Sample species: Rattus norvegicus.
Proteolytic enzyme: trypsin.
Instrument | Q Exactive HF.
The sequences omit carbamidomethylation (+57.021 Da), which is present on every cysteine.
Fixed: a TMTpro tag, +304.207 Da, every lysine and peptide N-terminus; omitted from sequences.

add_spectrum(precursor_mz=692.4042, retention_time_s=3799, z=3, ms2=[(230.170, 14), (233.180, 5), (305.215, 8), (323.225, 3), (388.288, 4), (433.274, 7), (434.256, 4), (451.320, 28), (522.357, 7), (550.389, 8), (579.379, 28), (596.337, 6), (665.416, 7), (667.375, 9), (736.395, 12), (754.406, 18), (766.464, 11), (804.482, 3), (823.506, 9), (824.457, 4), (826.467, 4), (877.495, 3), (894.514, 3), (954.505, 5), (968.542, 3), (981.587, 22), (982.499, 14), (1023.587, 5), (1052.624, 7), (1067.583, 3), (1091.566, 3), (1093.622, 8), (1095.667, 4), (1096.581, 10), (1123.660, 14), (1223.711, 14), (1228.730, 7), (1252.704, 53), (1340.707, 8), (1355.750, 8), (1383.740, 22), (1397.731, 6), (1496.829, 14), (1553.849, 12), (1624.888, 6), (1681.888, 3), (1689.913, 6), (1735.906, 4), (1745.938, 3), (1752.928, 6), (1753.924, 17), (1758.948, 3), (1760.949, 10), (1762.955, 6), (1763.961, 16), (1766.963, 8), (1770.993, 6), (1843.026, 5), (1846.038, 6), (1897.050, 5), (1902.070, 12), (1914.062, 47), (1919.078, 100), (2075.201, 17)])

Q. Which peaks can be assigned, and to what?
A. 451.320: y1 +K | 522.357: y2 +A | 579.379: y3 +G | 823.506: y5 +ML | 1023.587: y7 +AE | 434.256: b1 +E | 981.587: b3 +KD | 1052.624: b4 +A | 1123.660: b5 +A | 1252.704: b6 +E | 1383.740: b7 +M | 1496.829: b8 +L | 1553.849: b9 +G | 1624.888: b10 +A | 1095.667: a5 | 1355.750: a7 | 2075.201: p | 305.215: tag ion

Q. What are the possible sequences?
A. EKDAAEMLGAK
Reliability: 0.99

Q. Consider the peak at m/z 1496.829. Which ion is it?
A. m/z 1496.829 is b8: the first 8 residues (EKDAAEML), charge 1+.